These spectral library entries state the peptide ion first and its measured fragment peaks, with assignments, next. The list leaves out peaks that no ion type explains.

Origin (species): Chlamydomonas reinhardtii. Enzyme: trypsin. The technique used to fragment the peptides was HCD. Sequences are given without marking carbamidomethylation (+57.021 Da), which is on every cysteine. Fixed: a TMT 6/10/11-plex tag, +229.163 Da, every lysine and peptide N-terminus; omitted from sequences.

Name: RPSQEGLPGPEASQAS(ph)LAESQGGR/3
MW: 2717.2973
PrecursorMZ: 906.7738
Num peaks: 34
155.081 13 internal PG
227.102 21 internal PE
230.170 15 cleaved tag
289.161 13 y3
298.139 14 internal PEA
381.175 18 internal PGPE
386.270 20 b1
414.231 14 b5^2
442.741 28 b6^2
499.283 37 b7^2
504.250 25 y5
547.810 15 b8^2
576.320 32 b9^2
615.282 12 y6-H2O
633.292 16 y6
686.320 21 y7-H2O
689.368 39 b11^2
704.330 26 y7
724.886 15 b12^2
768.404 14 b13^2
812.387 19 y17-H3PO4^2
817.413 12 y8
832.429 14 b14^2
884.476 28 b6
886.433 34 y9-H3PO4
957.472 56 y10-H3PO4
969.565 100 a7
980.532 13 b7-NH3
997.560 74 b7
1085.531 14 y11-H3PO4
1151.630 22 b9
1172.561 39 y12-H3PO4
1243.599 20 y13-H3PO4
1526.719 12 y16-H3PO4
Chance of being right: 99%

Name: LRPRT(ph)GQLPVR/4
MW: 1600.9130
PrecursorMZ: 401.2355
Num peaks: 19
112.087 10 Imm-R-NH3
158.092 10 y1-NH3
169.133 12 internal PV-CO
175.118 71 y1
186.123 14 y3^2
197.128 13 internal PV
230.169 14 cleaved tag
250.180 15 b2^2
274.186 22 y2
353.228 10 y3-H2O
354.212 14 y3-NH3
371.238 100 y3
376.740 40 prec-H3PO4^4
376.990 28 prec-H3PO4^4+i
418.275 9 b5-H3PO4^2
438.272 30 internal QLPV
446.785 28 b6-H3PO4^2
484.322 14 y4
510.815 14 b7-H3PO4^2
Chance of being right: 99%